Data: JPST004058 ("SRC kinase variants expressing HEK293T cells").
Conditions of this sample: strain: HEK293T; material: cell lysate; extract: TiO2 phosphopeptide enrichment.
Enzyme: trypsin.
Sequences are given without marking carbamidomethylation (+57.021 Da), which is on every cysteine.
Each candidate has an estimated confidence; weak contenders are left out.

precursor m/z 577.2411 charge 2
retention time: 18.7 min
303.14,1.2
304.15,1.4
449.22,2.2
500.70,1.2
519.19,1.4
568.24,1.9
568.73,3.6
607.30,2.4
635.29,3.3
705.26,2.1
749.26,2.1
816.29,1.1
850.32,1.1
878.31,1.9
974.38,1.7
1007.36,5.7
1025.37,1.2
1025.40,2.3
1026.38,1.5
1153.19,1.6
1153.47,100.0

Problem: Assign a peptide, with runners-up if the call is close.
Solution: YREWY[Phospho]EK
ID confidence: 0.99
Close rivals: none in contention

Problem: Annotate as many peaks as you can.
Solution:
m/z 519.19: y3 +Y[Phospho]EK
m/z 705.26: y4 +W
m/z 449.22: b3 +YRE
m/z 635.29: b4 +W
m/z 878.31: b5 +Y[Phospho]
m/z 1007.36: b6 +E
m/z 816.29: y5-H2O
m/z 303.14: b2-NH3
m/z 850.32: a5
m/z 568.24: p-H2O^2
m/z 568.73: p-NH3^2
m/z 1153.47: p

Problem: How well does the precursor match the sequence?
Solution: The calculated m/z is 577.2393, so the error is +3.0 ppm.

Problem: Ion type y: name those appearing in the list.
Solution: y3 and y4.

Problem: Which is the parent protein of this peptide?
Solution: E3 ubiquitin-protein ligase RBBP6 (RBBP6, Q7Z6E9), residues 834 to 840.

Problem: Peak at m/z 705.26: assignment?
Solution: The annotation at m/z 705.26 is y4, which stands for the last 4 residues (WYEK), charge 1+.